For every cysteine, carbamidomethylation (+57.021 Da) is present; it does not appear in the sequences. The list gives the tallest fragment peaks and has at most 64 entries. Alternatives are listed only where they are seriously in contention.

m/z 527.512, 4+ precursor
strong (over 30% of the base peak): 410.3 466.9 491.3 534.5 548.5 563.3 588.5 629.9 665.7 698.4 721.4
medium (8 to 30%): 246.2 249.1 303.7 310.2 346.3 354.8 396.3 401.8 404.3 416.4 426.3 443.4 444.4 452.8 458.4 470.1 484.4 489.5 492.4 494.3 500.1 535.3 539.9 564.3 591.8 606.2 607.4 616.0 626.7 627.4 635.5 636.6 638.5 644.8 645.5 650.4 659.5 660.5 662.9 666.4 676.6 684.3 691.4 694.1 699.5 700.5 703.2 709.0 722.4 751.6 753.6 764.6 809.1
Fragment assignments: 404.3 = y3 +TRK, 491.3 = y4 +S, 721.4 = y6 +DD, 588.5 = y9(2+) +YYQ, 644.8 = y10(2+) +L, 709.0 = y11(2+) +Q, 426.3 = b3 +[Formyl]-RLQ, 563.3 = b4 +H, 691.4 = b5 +Q, 346.3 = b5(2+), 410.3 = b6(2+) +Q, 466.9 = b7(2+) +L, 548.5 = b8(2+) +Y, 629.9 = b9(2+) +Y, 694.1 = b10(2+) +Q, 751.6 = b11(2+) +D, 809.1 = b12(2+) +D, 492.4 = y4+i, 564.3 = b4+i, 722.4 = y6+i
Proposed peptide: [Formyl]-RLQHQQLYYQDDSTRK
Confidence: 85%
Lower-ranked matches: none close
Molecular formula: C90H139N29O30; Calculated monoisotopic mass: 2106.0243 Da; Backbone bonds with an ion: 11 of 15; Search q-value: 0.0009

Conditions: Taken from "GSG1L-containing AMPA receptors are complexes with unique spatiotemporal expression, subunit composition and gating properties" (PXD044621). Source species: Rattus norvegicus. Recorded for this sample: material: brain membranes; extract: affinity purified protein complexes, in-gel tryptic digest. Enzyme: trypsin. Tandem mass spectra were obtained on LTQ Orbitrap Elite. Fragments were measured at unit resolution, so match them within 0.5 m/z.